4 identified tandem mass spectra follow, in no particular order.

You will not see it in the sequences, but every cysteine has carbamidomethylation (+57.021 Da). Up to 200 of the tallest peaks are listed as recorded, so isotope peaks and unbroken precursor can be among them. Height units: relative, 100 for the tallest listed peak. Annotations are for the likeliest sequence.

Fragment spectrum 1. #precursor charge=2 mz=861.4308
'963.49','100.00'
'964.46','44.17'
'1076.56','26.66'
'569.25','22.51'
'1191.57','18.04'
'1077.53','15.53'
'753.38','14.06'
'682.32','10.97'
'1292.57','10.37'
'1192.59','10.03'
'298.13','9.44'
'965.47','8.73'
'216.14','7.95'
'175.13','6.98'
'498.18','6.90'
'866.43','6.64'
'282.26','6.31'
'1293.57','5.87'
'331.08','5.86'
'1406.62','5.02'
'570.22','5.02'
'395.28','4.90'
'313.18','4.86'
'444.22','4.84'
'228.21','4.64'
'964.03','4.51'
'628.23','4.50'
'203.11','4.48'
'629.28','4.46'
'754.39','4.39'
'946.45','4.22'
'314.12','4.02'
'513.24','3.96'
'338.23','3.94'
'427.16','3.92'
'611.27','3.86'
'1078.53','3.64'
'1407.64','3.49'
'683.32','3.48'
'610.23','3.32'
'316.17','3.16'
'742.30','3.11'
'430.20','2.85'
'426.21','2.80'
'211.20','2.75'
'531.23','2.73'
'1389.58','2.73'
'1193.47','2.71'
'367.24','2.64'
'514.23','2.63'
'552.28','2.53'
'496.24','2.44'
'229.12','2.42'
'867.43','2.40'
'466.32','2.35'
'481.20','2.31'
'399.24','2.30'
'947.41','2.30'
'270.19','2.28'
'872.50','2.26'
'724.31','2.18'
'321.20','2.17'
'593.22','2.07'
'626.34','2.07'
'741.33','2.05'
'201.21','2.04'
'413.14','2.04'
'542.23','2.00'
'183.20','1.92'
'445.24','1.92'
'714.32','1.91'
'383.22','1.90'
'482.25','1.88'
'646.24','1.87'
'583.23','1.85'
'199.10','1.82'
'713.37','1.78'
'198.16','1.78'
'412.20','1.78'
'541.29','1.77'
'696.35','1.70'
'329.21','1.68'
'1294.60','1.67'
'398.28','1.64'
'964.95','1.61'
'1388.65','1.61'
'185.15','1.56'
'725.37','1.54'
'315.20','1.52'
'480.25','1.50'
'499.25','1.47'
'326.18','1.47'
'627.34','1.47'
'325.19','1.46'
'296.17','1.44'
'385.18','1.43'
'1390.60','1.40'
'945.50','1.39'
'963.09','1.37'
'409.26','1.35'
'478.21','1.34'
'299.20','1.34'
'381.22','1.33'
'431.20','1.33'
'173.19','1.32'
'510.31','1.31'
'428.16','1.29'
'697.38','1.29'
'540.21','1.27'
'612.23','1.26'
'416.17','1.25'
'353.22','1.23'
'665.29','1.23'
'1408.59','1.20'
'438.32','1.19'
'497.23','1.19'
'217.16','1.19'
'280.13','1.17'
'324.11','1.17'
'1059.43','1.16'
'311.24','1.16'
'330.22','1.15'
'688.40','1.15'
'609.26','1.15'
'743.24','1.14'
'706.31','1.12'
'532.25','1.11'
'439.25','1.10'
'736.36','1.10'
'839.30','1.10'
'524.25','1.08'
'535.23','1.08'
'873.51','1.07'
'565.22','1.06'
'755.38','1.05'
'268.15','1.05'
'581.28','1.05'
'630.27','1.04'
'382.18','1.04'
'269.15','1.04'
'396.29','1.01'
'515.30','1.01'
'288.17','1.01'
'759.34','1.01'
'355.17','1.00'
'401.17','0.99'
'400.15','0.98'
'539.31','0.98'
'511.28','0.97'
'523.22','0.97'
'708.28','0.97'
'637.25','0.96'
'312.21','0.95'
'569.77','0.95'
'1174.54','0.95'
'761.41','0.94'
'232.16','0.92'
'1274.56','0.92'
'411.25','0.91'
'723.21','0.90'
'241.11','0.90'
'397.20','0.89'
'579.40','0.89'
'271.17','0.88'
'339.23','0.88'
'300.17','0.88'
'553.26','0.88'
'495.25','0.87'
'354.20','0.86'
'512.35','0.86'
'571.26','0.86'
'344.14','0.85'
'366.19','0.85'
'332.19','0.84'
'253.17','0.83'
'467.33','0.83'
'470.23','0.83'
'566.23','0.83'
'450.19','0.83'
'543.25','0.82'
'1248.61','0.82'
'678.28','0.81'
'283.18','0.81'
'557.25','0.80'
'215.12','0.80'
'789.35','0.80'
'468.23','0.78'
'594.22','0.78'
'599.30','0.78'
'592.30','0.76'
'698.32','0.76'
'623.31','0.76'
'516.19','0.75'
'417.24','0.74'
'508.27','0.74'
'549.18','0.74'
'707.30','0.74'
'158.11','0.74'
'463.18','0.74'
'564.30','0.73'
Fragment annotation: {"203.11": "b2", "298.13": "b3-H2O", "316.17": "b3", "321.20": "y2-NH3", "338.23": "y2", "413.14": "b4-NH3", "430.20": "b4", "481.20": "y3-NH3", "498.18": "y3", "499.25": "y3 13C", "513.24": "b5-H2O", "531.23": "b5", "532.25": "b5 13C", "552.28": "y4-NH3", "553.26": "y4-NH3 13C", "569.25": "y4", "628.23": "b6-H2O", "682.32": "y5", "683.32": "y5 13C", "741.33": "b7-H2O", "742.30": "b7-NH3", "743.24": "b7-NH3 13C", "753.38": "y6", "754.39": "y6 13C", "866.43": "y7", "867.43": "y7 13C", "946.45": "y8-NH3", "947.41": "y8-NH3 13C", "963.49": "y8", "1076.56": "y9", "1077.53": "y9 13C", "1191.57": "y10", "1192.59": "y10 13C", "1292.57": "y11", "1293.57": "y11 13C", "1389.58": "y12-NH3", "1390.60": "y12-NH3 13C", "1406.62": "y12", "1407.64": "y12 13C"}
Proposed sequence: DSLNTDLPLAIACYR
Reliability: 99%
Molecular formula: C74H120N20O25S
Precursor error: +0.9 ppm
Matched intensity: 51%
Order taken from the database: D1-S2, Y14-R15

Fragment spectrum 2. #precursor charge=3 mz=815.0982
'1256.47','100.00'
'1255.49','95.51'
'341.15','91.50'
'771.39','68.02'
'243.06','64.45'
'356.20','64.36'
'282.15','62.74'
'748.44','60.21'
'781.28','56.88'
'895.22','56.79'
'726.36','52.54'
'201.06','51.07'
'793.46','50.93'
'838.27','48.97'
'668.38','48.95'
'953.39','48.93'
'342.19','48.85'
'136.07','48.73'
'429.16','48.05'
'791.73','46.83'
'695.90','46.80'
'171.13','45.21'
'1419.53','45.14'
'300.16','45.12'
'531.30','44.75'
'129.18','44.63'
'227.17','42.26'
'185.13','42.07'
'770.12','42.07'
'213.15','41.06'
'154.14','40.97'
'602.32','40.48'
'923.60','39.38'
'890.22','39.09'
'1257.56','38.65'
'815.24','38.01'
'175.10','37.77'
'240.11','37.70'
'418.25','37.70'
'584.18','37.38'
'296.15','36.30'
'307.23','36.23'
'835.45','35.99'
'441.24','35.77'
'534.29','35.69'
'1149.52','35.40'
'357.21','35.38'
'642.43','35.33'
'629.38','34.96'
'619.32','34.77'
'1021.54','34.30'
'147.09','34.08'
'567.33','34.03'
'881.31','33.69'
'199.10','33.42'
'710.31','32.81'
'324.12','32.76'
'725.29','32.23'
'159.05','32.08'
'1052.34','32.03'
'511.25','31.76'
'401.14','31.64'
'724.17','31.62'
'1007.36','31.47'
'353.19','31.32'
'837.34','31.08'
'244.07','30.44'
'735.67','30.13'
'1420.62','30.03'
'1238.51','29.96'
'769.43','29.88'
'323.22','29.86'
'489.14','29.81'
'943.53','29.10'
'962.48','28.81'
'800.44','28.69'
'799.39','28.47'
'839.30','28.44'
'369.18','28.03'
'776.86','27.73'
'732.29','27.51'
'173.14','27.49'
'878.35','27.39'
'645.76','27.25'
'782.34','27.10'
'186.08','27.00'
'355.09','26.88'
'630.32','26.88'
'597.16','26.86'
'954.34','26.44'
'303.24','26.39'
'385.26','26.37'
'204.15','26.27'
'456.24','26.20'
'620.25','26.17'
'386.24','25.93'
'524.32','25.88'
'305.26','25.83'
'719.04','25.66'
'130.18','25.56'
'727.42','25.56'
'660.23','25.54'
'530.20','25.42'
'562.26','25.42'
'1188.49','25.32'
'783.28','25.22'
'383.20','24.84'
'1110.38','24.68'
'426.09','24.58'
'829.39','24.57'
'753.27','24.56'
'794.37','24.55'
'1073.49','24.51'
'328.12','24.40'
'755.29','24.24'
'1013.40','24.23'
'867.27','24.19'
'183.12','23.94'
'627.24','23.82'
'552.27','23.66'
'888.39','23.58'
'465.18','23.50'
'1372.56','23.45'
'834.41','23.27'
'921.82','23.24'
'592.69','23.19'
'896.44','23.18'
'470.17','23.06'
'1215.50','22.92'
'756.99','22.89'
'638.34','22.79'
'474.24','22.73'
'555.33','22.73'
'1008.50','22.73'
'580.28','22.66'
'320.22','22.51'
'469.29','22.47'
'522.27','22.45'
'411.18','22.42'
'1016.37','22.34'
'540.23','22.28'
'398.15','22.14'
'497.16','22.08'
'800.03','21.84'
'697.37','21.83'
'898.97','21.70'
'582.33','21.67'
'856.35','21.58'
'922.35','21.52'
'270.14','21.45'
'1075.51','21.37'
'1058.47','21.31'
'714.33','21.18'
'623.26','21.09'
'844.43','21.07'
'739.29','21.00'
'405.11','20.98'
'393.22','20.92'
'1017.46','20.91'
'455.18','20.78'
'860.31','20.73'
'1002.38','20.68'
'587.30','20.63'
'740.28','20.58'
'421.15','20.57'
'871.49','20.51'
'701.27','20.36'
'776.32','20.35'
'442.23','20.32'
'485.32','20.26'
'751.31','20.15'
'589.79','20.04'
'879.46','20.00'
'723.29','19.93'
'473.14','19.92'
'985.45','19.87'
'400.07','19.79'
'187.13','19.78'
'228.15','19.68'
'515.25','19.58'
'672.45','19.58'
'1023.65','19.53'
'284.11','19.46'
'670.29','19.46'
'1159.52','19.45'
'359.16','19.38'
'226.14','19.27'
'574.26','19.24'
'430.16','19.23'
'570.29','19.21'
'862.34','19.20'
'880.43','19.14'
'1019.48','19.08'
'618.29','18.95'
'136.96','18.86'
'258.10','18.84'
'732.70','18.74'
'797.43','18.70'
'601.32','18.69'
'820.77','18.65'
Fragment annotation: {"136.07": "Imm-Y", "147.09": "y1", "173.14": "a2", "183.12": "b2-H2O", "201.06": "b2", "204.15": "y2", "300.16": "b3", "303.24": "y3", "418.25": "y4", "524.32": "b5-H2O", "531.30": "y5", "668.38": "y6", "710.31": "y12²⁺", "799.39": "y7", "838.27": "y14²⁺", "888.39": "b15²⁺", "895.22": "y15²⁺", "1149.52": "b20²⁺", "1255.49": "y11"}
Proposed sequence: ISVLEILEKYPTEEMHIDVGK
Reliability: 99%
Molecular formula: C110H179N25O35S
Precursor error: +0.5 ppm
Matched intensity: 13%
Order taken from the database: I1-S2, L4-I6, E8-K9, P11-E14

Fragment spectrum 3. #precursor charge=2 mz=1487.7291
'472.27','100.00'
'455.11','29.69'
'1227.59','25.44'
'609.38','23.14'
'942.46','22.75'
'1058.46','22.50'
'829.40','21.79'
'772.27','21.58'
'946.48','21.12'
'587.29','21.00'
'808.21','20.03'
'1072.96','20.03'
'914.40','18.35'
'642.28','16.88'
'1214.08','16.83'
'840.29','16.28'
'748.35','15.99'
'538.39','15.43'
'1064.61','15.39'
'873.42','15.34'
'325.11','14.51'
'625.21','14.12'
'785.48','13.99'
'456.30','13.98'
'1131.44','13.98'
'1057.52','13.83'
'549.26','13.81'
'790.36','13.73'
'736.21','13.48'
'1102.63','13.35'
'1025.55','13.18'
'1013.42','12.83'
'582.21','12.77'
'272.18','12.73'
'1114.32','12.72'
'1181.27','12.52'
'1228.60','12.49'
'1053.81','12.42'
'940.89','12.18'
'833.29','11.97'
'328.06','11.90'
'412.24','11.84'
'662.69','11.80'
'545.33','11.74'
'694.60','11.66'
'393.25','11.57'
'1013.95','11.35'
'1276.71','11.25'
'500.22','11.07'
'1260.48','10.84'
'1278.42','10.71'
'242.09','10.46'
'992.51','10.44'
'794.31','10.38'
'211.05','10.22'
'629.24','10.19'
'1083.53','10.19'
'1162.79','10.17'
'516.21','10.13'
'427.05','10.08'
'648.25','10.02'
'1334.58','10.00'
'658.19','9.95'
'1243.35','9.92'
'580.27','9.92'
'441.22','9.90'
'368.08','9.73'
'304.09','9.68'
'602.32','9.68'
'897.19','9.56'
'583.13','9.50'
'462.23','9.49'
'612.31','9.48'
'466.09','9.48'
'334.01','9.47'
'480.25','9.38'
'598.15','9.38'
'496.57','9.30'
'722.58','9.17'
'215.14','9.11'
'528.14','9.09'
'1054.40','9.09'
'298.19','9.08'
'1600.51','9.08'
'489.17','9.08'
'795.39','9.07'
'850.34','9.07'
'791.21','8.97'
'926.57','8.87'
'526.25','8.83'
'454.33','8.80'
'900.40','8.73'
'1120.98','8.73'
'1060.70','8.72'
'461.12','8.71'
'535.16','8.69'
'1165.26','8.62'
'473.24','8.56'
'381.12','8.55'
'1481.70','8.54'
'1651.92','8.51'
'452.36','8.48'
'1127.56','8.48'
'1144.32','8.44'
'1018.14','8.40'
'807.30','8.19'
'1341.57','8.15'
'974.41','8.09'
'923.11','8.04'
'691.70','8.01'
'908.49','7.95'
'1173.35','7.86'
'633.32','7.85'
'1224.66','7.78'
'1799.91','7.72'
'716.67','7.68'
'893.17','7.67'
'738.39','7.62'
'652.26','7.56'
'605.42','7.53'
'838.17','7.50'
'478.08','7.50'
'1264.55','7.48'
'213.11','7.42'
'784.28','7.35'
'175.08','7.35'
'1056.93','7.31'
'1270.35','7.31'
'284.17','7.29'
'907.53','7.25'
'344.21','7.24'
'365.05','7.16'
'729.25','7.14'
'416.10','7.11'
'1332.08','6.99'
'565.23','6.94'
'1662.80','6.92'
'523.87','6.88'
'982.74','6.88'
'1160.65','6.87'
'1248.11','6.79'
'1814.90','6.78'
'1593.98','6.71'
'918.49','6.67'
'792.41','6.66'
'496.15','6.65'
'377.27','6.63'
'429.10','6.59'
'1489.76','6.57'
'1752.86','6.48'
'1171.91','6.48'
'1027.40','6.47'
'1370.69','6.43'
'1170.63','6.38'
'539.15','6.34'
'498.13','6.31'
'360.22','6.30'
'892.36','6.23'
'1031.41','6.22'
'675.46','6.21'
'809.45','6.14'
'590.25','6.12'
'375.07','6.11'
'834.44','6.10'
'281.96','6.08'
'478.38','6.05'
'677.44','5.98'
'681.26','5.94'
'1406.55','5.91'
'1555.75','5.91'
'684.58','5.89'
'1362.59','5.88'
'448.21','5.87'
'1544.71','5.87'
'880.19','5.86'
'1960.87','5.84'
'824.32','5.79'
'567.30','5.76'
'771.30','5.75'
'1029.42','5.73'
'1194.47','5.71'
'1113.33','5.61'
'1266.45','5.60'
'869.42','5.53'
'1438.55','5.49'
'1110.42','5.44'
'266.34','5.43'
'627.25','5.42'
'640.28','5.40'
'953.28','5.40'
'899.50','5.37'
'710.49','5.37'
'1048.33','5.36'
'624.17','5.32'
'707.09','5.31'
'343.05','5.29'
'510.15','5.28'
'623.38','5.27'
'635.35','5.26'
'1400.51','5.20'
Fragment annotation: {"175.08": "y1", "211.05": "b2-NH3", "304.09": "y2", "375.07": "y3", "472.27": "y4", "473.24": "y4 13C", "587.29": "y5", "625.21": "b6-H2O", "772.27": "b7", "829.40": "y7", "899.50": "y16²⁺", "942.46": "y8", "1057.52": "y9", "1170.63": "y10", "1227.59": "y11", "1228.60": "y11 13C", "1260.48": "b11-H2O", "1341.57": "y12"}
Proposed sequence: LNADQTEIEYTIELNGIDLIEDPAER
Reliability: 90%
Molecular formula: C128H204N32O49
Precursor error: -0.6 ppm
Matched intensity: 16%
Order taken from the database: L1-E7, I8-Y10, T11-L14, I20-E21

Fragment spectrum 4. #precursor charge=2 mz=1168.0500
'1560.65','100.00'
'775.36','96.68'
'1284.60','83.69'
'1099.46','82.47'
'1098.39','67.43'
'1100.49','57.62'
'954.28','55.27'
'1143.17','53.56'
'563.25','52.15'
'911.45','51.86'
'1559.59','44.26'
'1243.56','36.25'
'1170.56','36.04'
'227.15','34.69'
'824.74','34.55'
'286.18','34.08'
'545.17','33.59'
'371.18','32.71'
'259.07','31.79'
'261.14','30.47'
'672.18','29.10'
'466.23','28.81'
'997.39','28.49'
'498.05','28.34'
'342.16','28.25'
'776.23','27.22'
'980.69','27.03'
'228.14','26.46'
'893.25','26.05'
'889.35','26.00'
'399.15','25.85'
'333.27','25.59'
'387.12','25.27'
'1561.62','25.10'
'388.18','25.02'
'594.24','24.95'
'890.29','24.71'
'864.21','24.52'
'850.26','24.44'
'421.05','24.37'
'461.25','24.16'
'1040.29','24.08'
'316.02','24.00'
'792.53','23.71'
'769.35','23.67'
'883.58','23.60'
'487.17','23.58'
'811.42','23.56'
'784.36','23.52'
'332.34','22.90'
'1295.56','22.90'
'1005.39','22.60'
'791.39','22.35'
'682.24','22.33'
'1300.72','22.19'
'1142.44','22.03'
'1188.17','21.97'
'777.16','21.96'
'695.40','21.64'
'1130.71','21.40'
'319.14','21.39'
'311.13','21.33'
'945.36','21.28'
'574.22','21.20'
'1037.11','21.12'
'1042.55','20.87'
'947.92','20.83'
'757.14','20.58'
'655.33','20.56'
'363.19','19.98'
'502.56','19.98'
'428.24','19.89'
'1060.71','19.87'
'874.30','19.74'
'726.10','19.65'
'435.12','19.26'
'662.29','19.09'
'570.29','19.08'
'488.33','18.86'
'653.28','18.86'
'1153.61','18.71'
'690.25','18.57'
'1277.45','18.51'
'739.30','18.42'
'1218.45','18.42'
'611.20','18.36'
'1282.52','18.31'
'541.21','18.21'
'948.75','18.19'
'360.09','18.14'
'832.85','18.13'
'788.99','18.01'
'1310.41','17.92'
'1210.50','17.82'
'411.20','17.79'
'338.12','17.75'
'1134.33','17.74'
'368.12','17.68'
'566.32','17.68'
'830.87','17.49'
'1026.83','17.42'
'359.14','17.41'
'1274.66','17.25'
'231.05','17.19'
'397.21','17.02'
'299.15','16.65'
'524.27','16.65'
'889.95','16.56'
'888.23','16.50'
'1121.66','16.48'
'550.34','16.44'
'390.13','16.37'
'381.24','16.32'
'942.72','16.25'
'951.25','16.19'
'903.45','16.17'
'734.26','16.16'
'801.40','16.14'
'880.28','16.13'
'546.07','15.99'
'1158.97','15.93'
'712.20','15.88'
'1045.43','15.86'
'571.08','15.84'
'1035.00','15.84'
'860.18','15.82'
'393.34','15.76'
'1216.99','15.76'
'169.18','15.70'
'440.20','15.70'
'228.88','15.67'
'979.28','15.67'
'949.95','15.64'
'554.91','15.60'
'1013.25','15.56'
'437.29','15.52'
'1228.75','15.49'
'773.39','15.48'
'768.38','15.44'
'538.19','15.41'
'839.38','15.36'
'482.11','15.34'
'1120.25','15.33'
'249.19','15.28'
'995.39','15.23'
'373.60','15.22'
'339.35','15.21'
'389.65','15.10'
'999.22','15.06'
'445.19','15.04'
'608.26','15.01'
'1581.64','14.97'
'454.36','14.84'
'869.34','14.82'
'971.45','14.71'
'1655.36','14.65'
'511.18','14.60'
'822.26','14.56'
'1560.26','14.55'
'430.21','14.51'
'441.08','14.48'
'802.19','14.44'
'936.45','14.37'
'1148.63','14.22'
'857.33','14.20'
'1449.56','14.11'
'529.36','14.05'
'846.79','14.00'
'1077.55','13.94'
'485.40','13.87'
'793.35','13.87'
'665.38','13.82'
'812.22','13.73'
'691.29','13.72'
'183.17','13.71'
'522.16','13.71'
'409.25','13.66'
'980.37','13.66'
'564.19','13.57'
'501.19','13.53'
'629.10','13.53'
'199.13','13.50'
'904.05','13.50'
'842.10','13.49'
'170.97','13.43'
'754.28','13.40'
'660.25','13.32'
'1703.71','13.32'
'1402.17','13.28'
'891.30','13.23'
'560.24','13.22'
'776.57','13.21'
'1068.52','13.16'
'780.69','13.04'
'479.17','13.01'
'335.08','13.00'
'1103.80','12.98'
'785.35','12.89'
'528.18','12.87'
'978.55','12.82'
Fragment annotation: {"249.19": "a2", "259.07": "b2-H2O", "335.08": "y2", "360.09": "b3-H2O", "435.12": "b4", "545.17": "y4-H2O", "546.07": "y4-H2O 13C", "563.25": "y4", "564.19": "y4 13C", "660.25": "y5-H2O", "775.36": "y6", "776.23": "y6 13C", "889.35": "y7", "1099.46": "y9", "1100.49": "y9 13C", "1158.97": "prec-H2O²⁺", "1170.56": "y10", "1559.59": "y13", "1560.65": "b14", "1561.62": "b14 13C"}
Proposed sequence: EFTGIDLPYEAPLNPDVECR
Reliability: 90%
Molecular formula: C103H155N25O35S
Precursor error: +0.7 ppm
Matched intensity: 17%
Order taken from the database: E1-G4, I5-L7, P8-E10, P12-L13, P15-D16, V17-E18, C19-R20

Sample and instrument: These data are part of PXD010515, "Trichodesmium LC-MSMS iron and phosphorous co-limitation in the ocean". Sample from Trichodesmium erythraeum IMS101. Trichodesmium erythraeum IMS101 was grown under replete, iron-limited, phosphorus-limited and Fe/P co-limited conditions. Cell lines had been selected under 380 or 750 ppm CO2 for about 7 years. The study compares label-free proteomes across nutrient and CO2 treatments with three biological replicates each. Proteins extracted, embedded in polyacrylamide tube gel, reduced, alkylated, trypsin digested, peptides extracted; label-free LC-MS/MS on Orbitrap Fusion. Recorded for this sample: strain: IMS101. The peptides come from proteins digested with trypsin. For these measurements the instrument was Orbitrap Fusion. Fragments were measured at unit resolution, so match them within 0.5 m/z.